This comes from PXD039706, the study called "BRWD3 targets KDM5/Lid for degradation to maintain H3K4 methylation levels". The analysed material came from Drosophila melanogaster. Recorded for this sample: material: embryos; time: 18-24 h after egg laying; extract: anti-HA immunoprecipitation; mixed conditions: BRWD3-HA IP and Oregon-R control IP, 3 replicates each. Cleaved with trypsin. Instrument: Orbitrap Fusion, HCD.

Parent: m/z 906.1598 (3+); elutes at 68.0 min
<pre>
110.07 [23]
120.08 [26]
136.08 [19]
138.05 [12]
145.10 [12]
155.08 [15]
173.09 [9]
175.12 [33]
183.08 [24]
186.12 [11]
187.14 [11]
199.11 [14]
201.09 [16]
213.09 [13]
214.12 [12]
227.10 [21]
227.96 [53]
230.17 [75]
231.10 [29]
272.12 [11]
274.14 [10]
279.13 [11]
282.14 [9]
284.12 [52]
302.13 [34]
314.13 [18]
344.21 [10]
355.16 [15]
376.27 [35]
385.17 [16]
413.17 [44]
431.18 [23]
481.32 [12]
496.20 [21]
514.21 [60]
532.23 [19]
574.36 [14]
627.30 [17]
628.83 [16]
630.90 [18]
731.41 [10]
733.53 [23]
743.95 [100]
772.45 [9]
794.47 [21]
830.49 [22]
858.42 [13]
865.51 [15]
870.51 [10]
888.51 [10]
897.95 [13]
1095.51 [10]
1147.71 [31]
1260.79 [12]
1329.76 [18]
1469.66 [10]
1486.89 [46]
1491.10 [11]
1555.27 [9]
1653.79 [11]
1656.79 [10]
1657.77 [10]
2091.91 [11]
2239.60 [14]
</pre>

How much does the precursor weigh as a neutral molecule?
2715.458 Da, calculated as (m/z − 1.00728) × 3.

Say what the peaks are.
[(743.95, "y9++"), (230.17, "intact tag"), (514.21, "b5-H2O"), (284.12, "b3-H2O"), (1486.89, "y9"), (413.17, "b4-H2O"), (376.27, "y1"), (302.13, "b3"), (1147.71, "y6"), (231.10, "internal TE"), (183.08, "b2-H2O"), (733.53, "y2"), (431.18, "b4"), (227.10, "internal PE"), (794.47, "y10++"), (532.23, "b5"), (630.90, "y7++"), (627.30, "b6-H2O"), (201.09, "b2"), (865.51, "y12++"), (574.36, "y6++"), (199.11, "internal TP"), (213.09, "internal TE-H2O"), (858.42, "b8"), (214.12, "internal NV"), (1260.79, "y7"), (481.32, "y4++"), (186.12, "internal NV-CO"), (272.12, "internal EAA"), (274.14, "a3"), (173.09, "a2")]

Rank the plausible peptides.
(ac)-SATETLNVEAATPEIGEEVK(tmt)K(tmt)
Match confidence: 99%

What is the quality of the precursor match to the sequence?
Error -0.3 ppm vs. calculated m/z 906.1601.